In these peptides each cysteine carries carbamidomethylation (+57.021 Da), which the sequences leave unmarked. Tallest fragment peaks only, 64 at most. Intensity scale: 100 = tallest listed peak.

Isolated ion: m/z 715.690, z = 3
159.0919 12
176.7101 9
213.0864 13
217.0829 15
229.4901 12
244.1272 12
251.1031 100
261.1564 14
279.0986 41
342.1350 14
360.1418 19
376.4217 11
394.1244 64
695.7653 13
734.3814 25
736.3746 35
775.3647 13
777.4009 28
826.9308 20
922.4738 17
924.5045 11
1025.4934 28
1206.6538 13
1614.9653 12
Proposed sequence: DYDVVSSIIQHLDNVDANK
Confidence: fairly confident
Other contenders: none in contention
Molecular formula: C92H145N25O34
Theoretical neutral mass: 2144.0386 Da
Neutral mass: 2144.048 Da
Order not fixed by the main ion series: D1-Y2, S6-Q10, H11-L12, D13-A17, N18-K19
Labelled peaks: y2 = 261.16, y7 = 775.36, y9 = 1025.49, y14++ = 777.40, y15++ = 826.93, b2 = 279.10, b3 = 394.12, y2-NH3 = 244.13, a2 = 251.10

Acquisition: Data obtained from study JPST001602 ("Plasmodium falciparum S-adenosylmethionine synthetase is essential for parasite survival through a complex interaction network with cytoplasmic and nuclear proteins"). Sample conditions: organism: Plasmodium falciparum; strain: NF54; extract: streptavidin pull-down of biotinylated proteins; method: nanoLC-MS/MS Orbitrap Exploris 480 DDA positive mode. The peptides come from proteins digested with trypsin. Fragmentation by HCD.